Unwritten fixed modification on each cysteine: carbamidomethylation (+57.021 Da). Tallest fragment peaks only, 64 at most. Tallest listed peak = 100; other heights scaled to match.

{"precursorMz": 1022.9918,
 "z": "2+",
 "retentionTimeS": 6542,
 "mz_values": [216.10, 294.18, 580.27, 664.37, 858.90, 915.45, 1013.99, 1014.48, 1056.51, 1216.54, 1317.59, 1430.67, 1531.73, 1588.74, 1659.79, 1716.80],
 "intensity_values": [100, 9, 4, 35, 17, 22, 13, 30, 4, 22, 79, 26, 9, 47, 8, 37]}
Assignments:
294.18	y2 +FK
664.37	y6
1056.51	y9 +NYD
1216.54	y10 +C
1317.59	y11 +T
1430.67	y12 +I
1531.73	y13 +T
1588.74	y14 +G
1659.79	y15 +A
1716.80	y16 +G
858.90	y16++
915.45	y17++ +I
216.10	b2 +TN
1013.99	precursor-H2O++
1014.48	precursor-NH3++
Best hit: TNIGAGTITCNYDGANKFK (confidence 99%)
Modifications: only the fixed ones
Theoretical neutral mass: 2043.9684 Da
Share of listed intensity explained: 99%
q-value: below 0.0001
Protein match: Bifunctional protein GlmU (glmU, Q88BX6)
Position in protein: 373-391
Species: Pseudomonas putida
Measured neutral mass: 2043.969 Da

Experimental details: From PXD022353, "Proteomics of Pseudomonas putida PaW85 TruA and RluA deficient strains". The sample is from Pseudomonas putida KT2440. Sample details: strain: PaW85 (KT2440 isogenic); material: whole cells; genotype: rluA deletion; medium: M9 glucose + casamino acids; time: mid-log phase. Proteolysis: trypsin. The mass spectrometer was LTQ Orbitrap XL.